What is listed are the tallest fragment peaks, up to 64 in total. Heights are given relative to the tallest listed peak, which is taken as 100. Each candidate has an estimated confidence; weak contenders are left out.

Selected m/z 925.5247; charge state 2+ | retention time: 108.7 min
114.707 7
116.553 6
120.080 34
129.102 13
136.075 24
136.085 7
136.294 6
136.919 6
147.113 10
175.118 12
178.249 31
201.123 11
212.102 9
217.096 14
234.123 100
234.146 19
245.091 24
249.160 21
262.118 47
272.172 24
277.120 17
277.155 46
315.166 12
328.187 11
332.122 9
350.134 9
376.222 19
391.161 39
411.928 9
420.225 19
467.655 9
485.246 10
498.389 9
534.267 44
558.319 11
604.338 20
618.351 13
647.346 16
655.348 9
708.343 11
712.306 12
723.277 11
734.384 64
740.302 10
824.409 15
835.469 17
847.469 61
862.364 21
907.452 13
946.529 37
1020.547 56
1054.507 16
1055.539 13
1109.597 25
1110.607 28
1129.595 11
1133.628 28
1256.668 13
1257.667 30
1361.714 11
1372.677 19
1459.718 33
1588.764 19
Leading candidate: YLVLDILGQGTFGQVVK
How sure: highly likely
Precursor error: -0.0 ppm | Matched intensity: 23% | Bonds covered: 7 of 16 | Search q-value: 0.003
Fragment matches:
114.707 7 unknown
116.553 6 unknown
120.080 34 immonium F
129.102 13 y1-H2O
136.075 24 immonium Y
136.085 7 unknown
136.294 6 unknown
136.919 6 unknown
147.113 10 y1
175.118 12 unknown
178.249 31 unknown
201.123 11 unknown
212.102 9 unknown
217.096 14 unknown
234.123 100 unknown
234.146 19 unknown
245.091 24 unknown
249.160 21 a2
262.118 47 unknown
272.172 24 unknown
277.120 17 unknown
277.155 46 b2
315.166 12 unknown
328.187 11 int. VLD
332.122 9 unknown
350.134 9 unknown
376.222 19 b3
391.161 39 unknown
411.928 9 unknown
420.225 19 unknown
467.655 9 unknown
485.246 10 unknown
498.389 9 unknown
534.267 44 unknown
558.319 11 y11-H2O++
604.338 20 b5
618.351 13 unknown
647.346 16 unknown
655.348 9 unknown
708.343 11 unknown
712.306 12 unknown
723.277 11 unknown
734.384 64 unknown
740.302 10 unknown
824.409 15 unknown
835.469 17 y8
847.469 61 unknown
862.364 21 unknown
907.452 13 unknown
946.529 37 unknown
1020.547 56 y10
1054.507 16 unknown
1055.539 13 unknown
1109.597 25 unknown
1110.607 28 unknown
1129.595 11 unknown
1133.628 28 y11
1256.668 13 unknown
1257.667 30 unknown
1361.714 11 unknown
1372.677 19 unknown
1459.718 33 unknown
1588.764 19 unknown
Likely co-fragmented peptide: NFESDFYVLSINWSK, charge 2, m/z 924.94; its peaks: y2 234.146, b2 262.118, b3 391.161, y3 420.225, y4 534.267, y6 734.384, y7 847.469, y9 1109.597, y10 1256.668

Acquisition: Sample conditions: organism: Saccharomyces cerevisiae. Digested with trypsin. Acquired with HCD fragmentation.